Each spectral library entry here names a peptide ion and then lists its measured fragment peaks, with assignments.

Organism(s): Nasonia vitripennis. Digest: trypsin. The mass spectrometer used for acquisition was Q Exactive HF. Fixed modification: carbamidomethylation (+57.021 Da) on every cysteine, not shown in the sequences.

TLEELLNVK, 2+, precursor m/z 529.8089
```
74.061 = 4 a1
84.045 = 11 Imm-E-H2O
84.081 = 13 Imm-K-NH3
86.097 = 100 Imm-L/I
87.056 = 3 Imm-N
89.071 = 4
101.071 = 7
102.055 = 8 Imm-E
110.071 = 13
120.081 = 29
129.102 = 22 y1-H2O
130.065 = 4
130.086 = 5 y1-NH3
136.076 = 20
143.117 = 7
147.113 = 12 y1
159.091 = 9
169.133 = 3
171.113 = 4
175.119 = 13
180.102 = 4
183.076 = 4
183.149 = 3
185.165 = 4
187.108 = 6
187.144 = 60 a2
197.129 = 4 b2-H2O
199.180 = 16
200.103 = 12
200.138 = 6
201.123 = 5
215.103 = 9
215.139 = 18 b2
227.175 = 9
228.134 = 7
233.164 = 4
237.134 = 5
246.180 = 4 y2
249.158 = 6
314.170 = 6
360.224 = 6 y3
372.173 = 4 internal LEE
391.675 = 6
473.301 = 4
477.735 = 4
514.236 = 4
517.307 = 4
520.239 = 4
573.281 = 3
581.381 = 6
604.279 = 5
627.329 = 4
628.325 = 4
632.336 = 5
633.348 = 5
645.374 = 7
715.435 = 7 y6
735.378 = 7
745.422 = 4
759.494 = 3
790.361 = 5
834.446 = 10
844.477 = 19 y7
858.565 = 3
```
Conf.: 99%

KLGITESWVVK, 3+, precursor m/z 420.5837
```
102.055 = 17 Imm-E
110.071 = 34
120.081 = 59
129.102 = 75 y1-H2O
130.065 = 22
130.086 = 25 y1-NH3
132.080 = 9
136.075 = 100
143.045 = 9
143.118 = 32
147.112 = 55 y1
159.090 = 22 Imm-W
169.133 = 25
171.113 = 19
173.128 = 11 y3^2+
175.119 = 39
187.086 = 9
199.106 = 9
199.180 = 71
201.122 = 9
204.134 = 39
207.112 = 28
217.136 = 16
219.133 = 9
227.102 = 19
227.175 = 22
246.181 = 48 y2
249.159 = 27
274.118 = 37
294.180 = 9
301.128 = 13
345.250 = 15 y3
358.143 = 10
361.206 = 9
362.882 = 12
363.217 = 18
378.675 = 25
412.292 = 13 b4
416.296 = 10
433.202 = 11
460.204 = 25
474.228 = 10
516.748 = 13
531.326 = 10 y4
538.249 = 12
543.816 = 8
544.321 = 9
553.214 = 10
565.351 = 9
566.358 = 14
567.357 = 16
573.289 = 13
591.286 = 10
592.290 = 19
594.295 = 14
608.315 = 21
616.411 = 17
618.361 = 12 y5
619.280 = 29
725.327 = 12
747.405 = 8 y6
756.342 = 20
860.537 = 10
919.403 = 15
```
Conf.: 99%

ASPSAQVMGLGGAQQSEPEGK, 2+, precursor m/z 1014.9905
```
167.081 = 4 internal SP-H2O
185.092 = 5 internal SP
186.125 = 4 y2-H2O
204.086 = 9
204.134 = 18 y2
238.119 = 14 b3-H2O
256.130 = 6 b3
273.155 = 4
302.507 = 4
343.161 = 6 b4
366.179 = 4
384.188 = 42 internal PSAQ
396.187 = 15 b5-H2O
414.196 = 6 b5
430.229 = 100 y4
455.264 = 6
483.255 = 23 internal PSAQV
524.248 = 5 b6-H2O
525.239 = 4 b6-NH3
541.259 = 4 y5-H2O
542.256 = 16 b6
545.252 = 5
559.274 = 6 y5
596.301 = 4
613.333 = 4 a7
614.302 = 11
623.311 = 16 b7-H2O
641.325 = 27 b7
646.303 = 15 y6
647.297 = 3
754.357 = 6 b8-H2O
772.359 = 7 b8
774.356 = 13 y7
784.392 = 6
829.386 = 6 b9
885.393 = 5 y8-NH3
897.457 = 4
902.424 = 6 y8
903.417 = 5
924.450 = 4 b10-H2O
935.953 = 29 y19^2+
941.429 = 4
942.460 = 15 b10
959.418 = 6
973.450 = 10 y9
982.507 = 4
982.993 = 14
999.469 = 4
1005.505 = 4
1005.994 = 4 parent-H2O^2+
1010.464 = 4
1030.473 = 24 y10
1076.471 = 4
1087.502 = 89 y11
1200.587 = 20 y12
1239.594 = 5 y13-H2O
1240.544 = 4
1257.603 = 86 y13
1388.645 = 86 y14
1487.725 = 36 y15
1488.708 = 29
1598.754 = 6 y16-NH3
1599.712 = 10 b17
1615.766 = 11 y16
```
Conf.: 99%

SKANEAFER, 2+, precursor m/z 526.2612
```
84.045 = 4 Imm-E-H2O
84.081 = 28 Imm-K-NH3
86.097 = 16
87.056 = 4 Imm-N
88.040 = 3
102.056 = 3 Imm-E
110.072 = 15
115.051 = 3
129.102 = 100
130.087 = 3
136.075 = 16
147.113 = 8
159.077 = 3
174.086 = 3
175.119 = 14 y1
185.165 = 10
198.123 = 4 b2-H2O
199.108 = 4 b2-NH3
216.134 = 21 b2
225.098 = 3
228.135 = 8
244.165 = 5
266.124 = 2
287.172 = 4 b3
302.452 = 3
336.873 = 2
419.705 = 8
451.230 = 5 y3
465.249 = 2
469.245 = 4
482.744 = 9 y8^2+
488.230 = 3
508.253 = 3
517.261 = 3 parent-H2O^2+
517.757 = 4
522.268 = 10 y4
646.786 = 3
651.310 = 8 y5
675.339 = 3
765.353 = 20 y6
800.381 = 3
817.336 = 3
836.390 = 44 y7
850.487 = 2
```
Conf.: 99%

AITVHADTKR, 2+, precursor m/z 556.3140
```
84.081 = 38 Imm-K-NH3
86.097 = 30 Imm-L/I
102.055 = 11
110.071 = 23 Imm-H
115.086 = 25
129.102 = 95
130.086 = 6
143.081 = 33
147.112 = 20
157.133 = 82 a2
168.870 = 5
173.128 = 17 internal TV-CO
175.119 = 34 y1
185.128 = 42 b2
201.122 = 11 internal TV
213.085 = 8
216.165 = 8
226.155 = 22
231.096 = 6
244.166 = 36
268.164 = 30 b3-H2O
272.123 = 20
286.176 = 39 b3
302.501 = 6
315.201 = 8
350.112 = 6
364.195 = 83 y6^2+
367.234 = 11 b4-H2O
370.716 = 16
404.259 = 11 y3
413.728 = 23 y7^2+
421.244 = 6
464.255 = 50 y8^2+
467.751 = 10
476.757 = 9
494.306 = 8
497.269 = 27
515.277 = 8
519.283 = 8 y4
520.792 = 6 y9^2+
521.282 = 10
547.795 = 28 parent-NH3^2+
590.324 = 64 y5
598.313 = 7
727.380 = 100 y6
740.429 = 63
826.446 = 25 y7
841.473 = 17
869.433 = 18
927.499 = 43 y8
970.511 = 8
```
Conf.: 99%